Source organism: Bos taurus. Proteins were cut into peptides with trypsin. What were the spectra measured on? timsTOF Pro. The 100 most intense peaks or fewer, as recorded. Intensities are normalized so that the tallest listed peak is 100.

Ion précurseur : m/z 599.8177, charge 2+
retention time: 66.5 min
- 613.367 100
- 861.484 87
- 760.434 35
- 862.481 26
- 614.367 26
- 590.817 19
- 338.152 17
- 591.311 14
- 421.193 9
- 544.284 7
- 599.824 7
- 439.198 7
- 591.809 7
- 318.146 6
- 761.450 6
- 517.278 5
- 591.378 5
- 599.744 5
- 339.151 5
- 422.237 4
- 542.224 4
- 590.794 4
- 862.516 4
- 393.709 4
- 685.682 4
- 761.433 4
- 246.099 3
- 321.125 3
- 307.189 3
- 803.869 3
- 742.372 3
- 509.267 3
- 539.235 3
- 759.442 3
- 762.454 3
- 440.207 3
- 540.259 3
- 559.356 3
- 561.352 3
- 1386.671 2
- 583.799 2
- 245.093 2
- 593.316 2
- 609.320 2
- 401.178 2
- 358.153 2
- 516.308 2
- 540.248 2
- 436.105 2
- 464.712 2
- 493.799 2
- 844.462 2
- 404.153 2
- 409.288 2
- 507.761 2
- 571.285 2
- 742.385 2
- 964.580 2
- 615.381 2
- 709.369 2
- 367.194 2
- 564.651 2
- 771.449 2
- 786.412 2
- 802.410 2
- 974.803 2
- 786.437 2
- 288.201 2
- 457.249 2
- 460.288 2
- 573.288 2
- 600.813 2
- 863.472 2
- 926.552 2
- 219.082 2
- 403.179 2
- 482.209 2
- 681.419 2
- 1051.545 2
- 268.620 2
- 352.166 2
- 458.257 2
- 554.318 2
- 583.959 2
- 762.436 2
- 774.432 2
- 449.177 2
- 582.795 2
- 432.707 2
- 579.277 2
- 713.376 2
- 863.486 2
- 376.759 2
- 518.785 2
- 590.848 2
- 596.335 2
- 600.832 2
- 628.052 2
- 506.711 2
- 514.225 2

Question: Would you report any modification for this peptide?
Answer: Yep: oxidation to kynurenine on W2.

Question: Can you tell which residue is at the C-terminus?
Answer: Arginine (R)

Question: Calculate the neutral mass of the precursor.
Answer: (m/z − 1.00728) × 2 = 1197.621 Da.

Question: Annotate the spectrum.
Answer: 288.201 = y2, 516.308 = y4, 613.367 = y5, 307.189 = y5++, 760.434 = y6, 861.484 = y7, 1051.545 = y8, 338.152 = b2, 439.198 = b3, 596.335 = y5-NH3, 844.462 = y7-NH3, 422.237 = y7-H2O++, 517.278 = y8-H2O++, 421.193 = b3-H2O, 590.817 = p-H2O++, 591.311 = p-NH3++, 591.809 = p-NH3++ iso1, 614.367 = y5 iso1, 761.433 = y6 iso1, 762.436 = y6 iso2, 862.481 = y7 iso1, 863.486 = y7 iso2

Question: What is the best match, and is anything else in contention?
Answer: FW(+3.99)TFPEVLR [90%]

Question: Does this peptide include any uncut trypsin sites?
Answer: No.

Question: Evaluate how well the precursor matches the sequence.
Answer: Theoretical m/z = 599.8164, thus error = +2.2 ppm.

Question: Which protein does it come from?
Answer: Ig mu chain C region (A0A3Q1M032), residues 99 to 107; number of other genes with the same peptide: 1.